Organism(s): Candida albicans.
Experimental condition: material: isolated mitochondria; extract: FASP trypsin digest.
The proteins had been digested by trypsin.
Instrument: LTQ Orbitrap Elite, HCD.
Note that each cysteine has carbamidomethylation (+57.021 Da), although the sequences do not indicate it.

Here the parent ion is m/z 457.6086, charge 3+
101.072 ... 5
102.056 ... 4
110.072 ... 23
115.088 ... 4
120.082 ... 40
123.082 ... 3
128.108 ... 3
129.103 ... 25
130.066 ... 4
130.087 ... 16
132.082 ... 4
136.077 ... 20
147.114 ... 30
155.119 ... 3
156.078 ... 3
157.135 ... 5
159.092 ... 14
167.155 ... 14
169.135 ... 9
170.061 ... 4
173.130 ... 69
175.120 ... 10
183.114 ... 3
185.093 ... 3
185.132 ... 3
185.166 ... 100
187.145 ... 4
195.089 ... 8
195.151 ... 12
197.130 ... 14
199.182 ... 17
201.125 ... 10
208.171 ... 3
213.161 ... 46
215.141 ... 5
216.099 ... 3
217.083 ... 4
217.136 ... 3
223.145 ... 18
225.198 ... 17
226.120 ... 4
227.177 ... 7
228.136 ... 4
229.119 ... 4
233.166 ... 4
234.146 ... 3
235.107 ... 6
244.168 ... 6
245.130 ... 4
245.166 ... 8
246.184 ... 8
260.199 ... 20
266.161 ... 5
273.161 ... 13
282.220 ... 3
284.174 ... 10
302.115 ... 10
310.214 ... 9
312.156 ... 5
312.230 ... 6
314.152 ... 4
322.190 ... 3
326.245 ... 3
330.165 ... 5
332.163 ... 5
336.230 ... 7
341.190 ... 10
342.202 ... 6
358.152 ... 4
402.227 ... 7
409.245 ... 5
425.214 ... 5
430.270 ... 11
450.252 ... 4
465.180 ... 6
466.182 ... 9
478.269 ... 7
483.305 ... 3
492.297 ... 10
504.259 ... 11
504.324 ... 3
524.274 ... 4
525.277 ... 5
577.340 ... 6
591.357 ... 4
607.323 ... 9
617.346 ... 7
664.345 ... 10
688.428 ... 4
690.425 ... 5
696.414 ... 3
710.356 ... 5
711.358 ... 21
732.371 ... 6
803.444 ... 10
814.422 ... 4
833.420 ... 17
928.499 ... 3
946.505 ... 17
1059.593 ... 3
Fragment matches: 110.072 immonium H | 129.103 y1-H2O | 130.087 y1-NH3 | 136.077 immonium Y | 147.114 y1 | 185.166 a2 | 195.151 b2-H2O | 213.161 b2 | 266.161 y2-H2O | 284.174 y2 | 312.156 internal-LTD-H2O | 312.230 b3 | 326.245 internal-IVI | 330.165 internal-LTD | 358.152 internal-YGH | 504.259 y4 | 617.346 y5 | 732.371 y6 | 833.420 y7 | 928.499 y8-H2O | 946.505 y8 | 1059.593 y9
Sequences that fit: {"VIVILTDIYGHK": "99%"}
Mods: none
Molecular formula: C65H107N15O17
Monoisotopic mass: 1369.7969 Da
Backbone bonds with an ion: 9 of 11
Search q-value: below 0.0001
Organism: Candida albicans
Measured neutral mass: 1369.804 Da